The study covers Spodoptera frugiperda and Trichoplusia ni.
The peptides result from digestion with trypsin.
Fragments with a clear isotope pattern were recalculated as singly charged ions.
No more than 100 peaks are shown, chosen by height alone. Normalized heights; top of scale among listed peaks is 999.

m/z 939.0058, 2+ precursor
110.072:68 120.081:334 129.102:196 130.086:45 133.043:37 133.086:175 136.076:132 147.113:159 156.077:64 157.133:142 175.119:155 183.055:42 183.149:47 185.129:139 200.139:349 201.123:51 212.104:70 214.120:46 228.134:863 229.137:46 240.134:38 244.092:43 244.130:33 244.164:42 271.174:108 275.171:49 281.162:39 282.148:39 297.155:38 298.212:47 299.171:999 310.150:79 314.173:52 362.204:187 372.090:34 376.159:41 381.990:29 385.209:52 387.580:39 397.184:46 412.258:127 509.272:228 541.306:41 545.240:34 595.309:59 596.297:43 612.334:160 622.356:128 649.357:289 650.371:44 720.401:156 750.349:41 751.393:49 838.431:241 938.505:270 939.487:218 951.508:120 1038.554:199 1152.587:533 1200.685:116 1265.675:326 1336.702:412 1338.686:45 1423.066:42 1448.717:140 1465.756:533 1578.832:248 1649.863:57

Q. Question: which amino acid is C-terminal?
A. K = lysine.

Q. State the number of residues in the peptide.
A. It has 18 residues.

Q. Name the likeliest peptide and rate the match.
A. NLAIEALNSLSELFSGAK (99%)

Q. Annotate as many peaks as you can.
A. 147.113 -> y1; 275.171 -> y3; 362.204 -> y4; 509.272 -> y5; 622.356 -> y6; 751.393 -> y7; 838.431 -> y8; 951.508 -> y9; 1038.554 -> y10; 1152.587 -> y11; 1265.675 -> y12; 1336.702 -> y13; 1465.756 -> y14; 1578.832 -> y15; 1649.863 -> y16; 228.134 -> b2; 299.171 -> b3; 412.258 -> b4; 541.306 -> b5; 612.334 -> b6; 129.102 -> y1-H2O; 130.086 -> y1-NH3; 201.123 -> y2-NH3; 1448.717 -> y14-NH3; 281.162 -> b3-H2O; 282.148 -> b3-NH3; 595.309 -> b6-NH3; 200.139 -> a2; 271.174 -> a3; 157.133 -> LA-CO internal; 185.129 -> LA internal; 298.212 -> LAI internal; 314.173 -> AIE internal; 385.209 -> AIEA internal; 120.081 -> immonium F; 229.137 -> b2 M+1

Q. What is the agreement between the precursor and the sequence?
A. The calculated m/z equals 939.0044; accordingly, the error equals +1.5 ppm.

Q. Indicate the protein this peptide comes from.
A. WASH complex subunit 5 (LOC118281731, A0A9R0EUA9, Spodoptera frugiperda), residues 441 to 458 (not unique: other genes encoding it, 1).